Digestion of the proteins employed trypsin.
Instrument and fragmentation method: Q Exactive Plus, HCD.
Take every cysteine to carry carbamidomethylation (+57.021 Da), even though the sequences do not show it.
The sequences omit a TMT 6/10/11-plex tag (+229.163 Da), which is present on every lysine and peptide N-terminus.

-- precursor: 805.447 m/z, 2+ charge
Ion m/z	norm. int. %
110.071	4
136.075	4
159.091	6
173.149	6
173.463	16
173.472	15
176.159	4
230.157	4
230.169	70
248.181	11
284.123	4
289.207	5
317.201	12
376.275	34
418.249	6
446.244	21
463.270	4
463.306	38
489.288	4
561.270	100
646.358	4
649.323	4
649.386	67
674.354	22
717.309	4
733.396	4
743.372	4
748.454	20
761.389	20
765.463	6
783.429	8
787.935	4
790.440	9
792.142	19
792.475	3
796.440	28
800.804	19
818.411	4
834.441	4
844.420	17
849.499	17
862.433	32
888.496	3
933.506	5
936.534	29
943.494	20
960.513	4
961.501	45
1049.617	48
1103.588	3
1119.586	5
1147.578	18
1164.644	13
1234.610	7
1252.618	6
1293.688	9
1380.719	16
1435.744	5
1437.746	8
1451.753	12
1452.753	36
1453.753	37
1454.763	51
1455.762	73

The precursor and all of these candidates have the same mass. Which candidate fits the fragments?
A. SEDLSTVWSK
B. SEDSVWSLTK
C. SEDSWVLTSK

A = SEDLSTVWSK.

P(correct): 99%
Identified fragments:
159.09 imm W
230.17 cleaved tag
289.21 a1
317.20 b1
376.28 y1
418.25 a2
446.24 b2
463.31 y2
561.27 b3
646.36 a4
649.39 y3
674.35 b4
733.40 a5
743.37 b5-H2O
748.45 y4
761.39 b5
796.44 parent-H2O++
834.44 a6
844.42 b6-H2O
849.50 y5
862.43 b6
933.51 a7
936.53 y6
943.49 b7-H2O
961.50 b7
1049.62 y7
1119.59 a8
1147.58 b8
1164.64 y8
1234.61 b9
1293.69 y9